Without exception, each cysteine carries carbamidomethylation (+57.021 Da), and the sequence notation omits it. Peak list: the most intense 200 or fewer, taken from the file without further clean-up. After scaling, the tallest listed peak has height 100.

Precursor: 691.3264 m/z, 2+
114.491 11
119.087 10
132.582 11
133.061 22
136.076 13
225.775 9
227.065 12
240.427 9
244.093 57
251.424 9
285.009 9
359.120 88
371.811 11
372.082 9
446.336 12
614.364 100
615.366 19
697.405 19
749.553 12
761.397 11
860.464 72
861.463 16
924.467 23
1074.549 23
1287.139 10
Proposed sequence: DQDVYM(ox)PTAGLR
Estimated probability: 0.90
Not ruled out: none found
PTMs: oxidation on M6
Elemental formula: C58H92N16O21S
Error: +2.8 ppm
Intensity explained: 72%
Bonds covered: 5 of 11
Measured neutral mass: 1380.638 Da
Residues whose order the peaks leave open: D1-Q2, P7-R12
Fragment matches:
ion	m/z
imm Y	136.076
b2-NH3	227.065
b2	244.093
b3	359.120
y6	614.364
y6 isotope	615.366
y7-CH4SO	697.405
y7	761.397
y8-CH4SO	860.464
y8-CH4SO isotope	861.463
y8	924.467

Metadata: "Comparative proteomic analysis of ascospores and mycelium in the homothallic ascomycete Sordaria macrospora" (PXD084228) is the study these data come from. Sample organism: Sordaria macrospora. Sample conditions: genotype: wild type; medium: SWG medium. The proteins were cleaved with trypsin. Precursors were fragmented using HCD; instrument: Q Exactive HF.